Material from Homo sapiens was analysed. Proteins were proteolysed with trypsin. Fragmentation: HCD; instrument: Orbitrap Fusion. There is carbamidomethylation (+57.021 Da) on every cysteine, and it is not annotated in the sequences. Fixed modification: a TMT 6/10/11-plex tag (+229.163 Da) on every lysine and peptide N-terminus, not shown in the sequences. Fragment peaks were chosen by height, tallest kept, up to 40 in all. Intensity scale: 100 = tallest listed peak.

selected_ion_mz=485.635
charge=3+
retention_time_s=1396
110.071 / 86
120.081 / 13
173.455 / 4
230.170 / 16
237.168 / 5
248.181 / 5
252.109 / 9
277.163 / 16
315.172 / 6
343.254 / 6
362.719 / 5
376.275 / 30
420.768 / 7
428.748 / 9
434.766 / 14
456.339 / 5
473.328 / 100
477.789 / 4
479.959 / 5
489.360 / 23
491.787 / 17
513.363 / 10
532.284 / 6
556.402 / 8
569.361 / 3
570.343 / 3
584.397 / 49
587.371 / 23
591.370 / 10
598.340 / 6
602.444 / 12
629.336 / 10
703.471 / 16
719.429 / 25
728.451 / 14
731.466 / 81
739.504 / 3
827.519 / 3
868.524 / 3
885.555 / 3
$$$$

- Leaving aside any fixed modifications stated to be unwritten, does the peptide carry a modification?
  No, there is none to report.

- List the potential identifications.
  LLGAFHNPK [very strong, 99%]

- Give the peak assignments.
  376.275 is y1, 473.328 is y2, 237.168 is y2++, 587.371 is y3, 362.719 is y4++, 343.254 is b1, 456.339 is b2, 513.363 is b3, 584.397 is b4, 731.466 is b5, 868.524 is b6, 434.766 is b6++, 491.787 is b7++, 569.361 is y3-H2O, 570.343 is y3-NH3, 556.402 is a4, 703.471 is a5, 479.959 is prec-NH3+++, 252.109 is int(HN), 110.071 is immonium H, 120.081 is immonium F, 230.170 is cleaved tag

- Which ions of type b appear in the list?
  b1, b2, b3, b4, b5, b6 and b7.

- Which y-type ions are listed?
  y1, y2, y3 and y4.

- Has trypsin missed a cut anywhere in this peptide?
  Zero.

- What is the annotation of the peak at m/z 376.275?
  m/z 376.275, ion y1, the last residue (K), charge 1+.